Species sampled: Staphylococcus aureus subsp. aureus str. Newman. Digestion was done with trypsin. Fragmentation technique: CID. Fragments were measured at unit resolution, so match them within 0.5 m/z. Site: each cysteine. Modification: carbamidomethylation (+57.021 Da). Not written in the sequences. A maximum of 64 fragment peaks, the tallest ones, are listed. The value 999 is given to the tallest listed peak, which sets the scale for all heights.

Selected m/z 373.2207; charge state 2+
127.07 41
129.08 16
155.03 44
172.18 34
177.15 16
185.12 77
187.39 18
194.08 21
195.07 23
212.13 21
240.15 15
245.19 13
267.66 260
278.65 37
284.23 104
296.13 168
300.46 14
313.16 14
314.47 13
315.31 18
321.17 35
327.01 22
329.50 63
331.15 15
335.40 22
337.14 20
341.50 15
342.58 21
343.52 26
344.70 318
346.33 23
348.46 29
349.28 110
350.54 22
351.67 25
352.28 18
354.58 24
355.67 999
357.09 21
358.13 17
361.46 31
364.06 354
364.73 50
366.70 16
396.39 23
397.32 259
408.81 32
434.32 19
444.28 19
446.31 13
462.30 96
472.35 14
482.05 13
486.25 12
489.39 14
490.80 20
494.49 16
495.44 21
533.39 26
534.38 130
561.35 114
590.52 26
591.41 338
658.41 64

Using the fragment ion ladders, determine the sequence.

The 2+ precursor ion, m/z 373.2207, has neutral mass 744.427 Da.

Here is the y series, read from the C-terminus and starting from water plus a proton (19.018):
y 185.12: +166.10 = an open gap
y 284.23: +99.11 = V
y 397.32: +113.09 = L/I
y 534.38: +137.06 = H
y 591.41: +57.03 = G
What remains between the final y ion and the whole peptide (MH+)? 154.02 = a gap, perhaps G + P

Stepping through the b ions from the N-terminus, beginning from a proton (1.007):
b2 155.03: +154.02 = a gap, perhaps G + P
b3 212.13: +57.10 = G
b4 349.28: +137.15 = H
b5 462.30: +113.02 = L/I
b6 561.35: +99.05 = V
What remains between the final b ion and the whole peptide (MH+, less water)? 166.07 = an open gap

Result: <154.02>GHLV<166.10>, incomplete where a mass is shown. I and L are not distinguished.

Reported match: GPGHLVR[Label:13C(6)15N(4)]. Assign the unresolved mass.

- GP: calculated 154.074, observed 154.02
- R[Label:13C(6)15N(4)]: calculated 166.109, observed 166.10
Calculated mass 744.427 Da; observed 744.427 Da.

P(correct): 0.99
Ion assignments:
y1 +R[Label:13C(6)15N(4)]: 185.12
y2 +V: 284.23
y3 +L: 397.32
y4 +H: 534.38
y4^2: 267.66
y5 +G: 591.41
y5^2: 296.13
y6^2 +P: 344.70
b2 +GP: 155.03
b3 +G: 212.13
b4 +H: 349.28
b5 +L: 462.30
b6 +V: 561.35
b3-H2O: 194.08
a2: 127.07
a4: 321.17
a6: 533.39
prec-H2O^2: 364.06